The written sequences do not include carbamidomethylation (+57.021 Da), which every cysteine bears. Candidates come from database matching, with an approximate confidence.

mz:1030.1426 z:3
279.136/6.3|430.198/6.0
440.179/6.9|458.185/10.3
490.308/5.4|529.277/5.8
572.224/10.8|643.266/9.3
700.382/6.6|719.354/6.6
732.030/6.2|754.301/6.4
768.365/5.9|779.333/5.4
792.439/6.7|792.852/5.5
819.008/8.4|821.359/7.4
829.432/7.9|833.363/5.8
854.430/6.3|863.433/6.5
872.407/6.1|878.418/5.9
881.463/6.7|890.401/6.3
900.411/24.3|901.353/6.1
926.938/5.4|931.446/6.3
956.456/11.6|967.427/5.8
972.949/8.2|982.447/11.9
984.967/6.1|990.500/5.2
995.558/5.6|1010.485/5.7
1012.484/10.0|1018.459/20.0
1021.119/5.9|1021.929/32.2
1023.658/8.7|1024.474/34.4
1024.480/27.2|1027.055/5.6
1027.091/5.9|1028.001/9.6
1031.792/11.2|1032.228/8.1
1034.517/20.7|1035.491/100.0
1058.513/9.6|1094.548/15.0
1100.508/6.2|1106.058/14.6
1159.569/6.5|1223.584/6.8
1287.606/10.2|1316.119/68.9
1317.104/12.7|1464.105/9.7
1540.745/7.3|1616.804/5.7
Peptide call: EGDGVGGAEEAGQTVDLEEIREENQELSK (prob. 60%)
Neutral mass: 3087.406 Da
Labelled peaks: b5-H2O at 440.179; b5 at 458.185; b7 at 572.224; b8 at 643.266; b9-H2O at 754.301; b10 at 901.353; parent-NH3+++ at 1024.474; y19++ at 1094.548; y21++ at 1223.584; y23++ at 1287.606; y24++ at 1316.119; y13 at 1616.804

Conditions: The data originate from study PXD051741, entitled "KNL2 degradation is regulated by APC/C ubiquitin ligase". The sample under study is from Arabidopsis thaliana. The sample: extract: IgG bead affinity purification, in-gel tryptic digest. The enzyme used for digestion was trypsin. Note that the instrument was maXis.